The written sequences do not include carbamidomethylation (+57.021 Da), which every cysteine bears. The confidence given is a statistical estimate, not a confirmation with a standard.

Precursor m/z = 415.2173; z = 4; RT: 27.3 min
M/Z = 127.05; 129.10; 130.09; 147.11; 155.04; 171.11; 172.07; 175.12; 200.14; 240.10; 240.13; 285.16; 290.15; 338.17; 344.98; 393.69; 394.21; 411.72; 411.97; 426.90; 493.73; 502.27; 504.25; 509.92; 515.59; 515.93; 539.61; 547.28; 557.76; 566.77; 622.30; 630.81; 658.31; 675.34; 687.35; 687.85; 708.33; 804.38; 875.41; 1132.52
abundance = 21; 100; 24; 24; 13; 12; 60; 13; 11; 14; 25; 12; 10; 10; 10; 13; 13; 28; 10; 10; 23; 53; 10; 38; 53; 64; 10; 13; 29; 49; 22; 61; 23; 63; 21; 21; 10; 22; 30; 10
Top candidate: LGNLKQ[Deamidated]QAEQERDK
Match confidence: tentative, 55%
Alternatives: LGNLKQQ[Deamidated]AEQERDK (tentative, 45%)
Same sequence; the site is what is uncertain.
Neutral mass: 1656.840 Da
Marked peaks (top candidate):
y1-H2O	129.10
y13 3+ isotope	515.93
y5	675.34
y10 2+	630.81
GN internal	172.07
y13 3+	515.59
y9 2+	566.77
y7	875.41
y9-H2O 2+	557.76
y1-NH3	130.09
y1	147.11
y8-NH3 2+	493.73
y5-NH3	658.31
y6	804.38
y10-NH3 2+	622.30
y11 2+ isotope	687.85
y11 2+	687.35
y4	547.28
y6-H2O 2+	393.69
b2	171.11
b3	285.16
y5 2+	338.17
y9	1132.52

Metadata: Sample source (organism): Homo sapiens. The peptides result from digestion with trypsin. Fragmentation was done with HCD.